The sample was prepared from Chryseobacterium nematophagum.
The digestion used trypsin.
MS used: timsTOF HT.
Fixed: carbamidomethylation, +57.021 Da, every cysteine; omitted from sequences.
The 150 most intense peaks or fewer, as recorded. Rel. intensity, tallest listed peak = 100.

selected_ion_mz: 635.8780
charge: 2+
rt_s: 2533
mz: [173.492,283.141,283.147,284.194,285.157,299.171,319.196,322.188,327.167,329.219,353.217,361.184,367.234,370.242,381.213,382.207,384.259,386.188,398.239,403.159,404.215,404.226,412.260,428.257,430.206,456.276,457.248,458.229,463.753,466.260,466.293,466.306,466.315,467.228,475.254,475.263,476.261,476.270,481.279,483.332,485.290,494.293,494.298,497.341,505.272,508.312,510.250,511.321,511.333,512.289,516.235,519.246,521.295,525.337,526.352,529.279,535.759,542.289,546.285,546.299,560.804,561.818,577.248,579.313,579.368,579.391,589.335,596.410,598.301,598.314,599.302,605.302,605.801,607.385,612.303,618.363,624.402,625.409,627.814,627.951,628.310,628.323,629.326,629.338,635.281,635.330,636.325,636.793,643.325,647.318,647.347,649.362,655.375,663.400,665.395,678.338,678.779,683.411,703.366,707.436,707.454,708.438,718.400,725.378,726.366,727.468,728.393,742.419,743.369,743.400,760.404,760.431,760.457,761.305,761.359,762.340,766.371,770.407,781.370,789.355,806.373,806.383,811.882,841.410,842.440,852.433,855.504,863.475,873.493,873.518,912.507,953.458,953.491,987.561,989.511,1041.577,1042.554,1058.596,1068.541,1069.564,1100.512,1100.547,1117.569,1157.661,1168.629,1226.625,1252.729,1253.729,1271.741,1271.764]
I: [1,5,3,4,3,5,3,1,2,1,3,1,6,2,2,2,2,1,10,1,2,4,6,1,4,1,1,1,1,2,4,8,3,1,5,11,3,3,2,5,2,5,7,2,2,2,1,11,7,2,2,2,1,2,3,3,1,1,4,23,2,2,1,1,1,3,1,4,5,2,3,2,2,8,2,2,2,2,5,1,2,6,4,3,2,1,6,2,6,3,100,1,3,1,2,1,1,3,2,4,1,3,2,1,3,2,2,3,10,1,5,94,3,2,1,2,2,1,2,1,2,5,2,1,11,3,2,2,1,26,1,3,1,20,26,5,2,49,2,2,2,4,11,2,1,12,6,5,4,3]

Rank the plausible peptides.
1) LVANLLTAAGATR, probability 99%

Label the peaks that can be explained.
b3 at 284.194 | int VAN at 285.157 | int ANL at 299.171 | a4 at 370.242 | b4-17 at 381.213 | b4 at 398.239 | y4 at 404.226 | y9-18^2+ at 428.257 | y5-18 at 457.248 | y5 at 475.263 | y5 13C at 476.270 | a5 at 483.332 | b5-17 at 494.298 | b5 at 511.321 | y11-17^2+ at 521.295 | y6-17 at 529.279 | y6 at 546.299 | a6 at 596.410 | b6-17 at 607.385 | b6 at 624.402 | y7-18 at 629.338 | y7 at 647.347 | b7-18 at 707.436 | b7-18 13C at 708.438 | y8-18 at 742.419 | y8-17 at 743.400 | y8 at 760.431 | y9-18 at 855.504 | y9 at 873.518 | y10 at 987.561 | y11-17 at 1041.577 | y11 at 1058.596 | y12 at 1157.661

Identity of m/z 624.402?
It is b6 at m/z 624.402: the first 6 residues (LVANLL), charge 1+.

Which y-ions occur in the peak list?
y4, y5, y6, y7, y8, y9, y10, y11 and y12.

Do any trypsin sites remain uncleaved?
None present.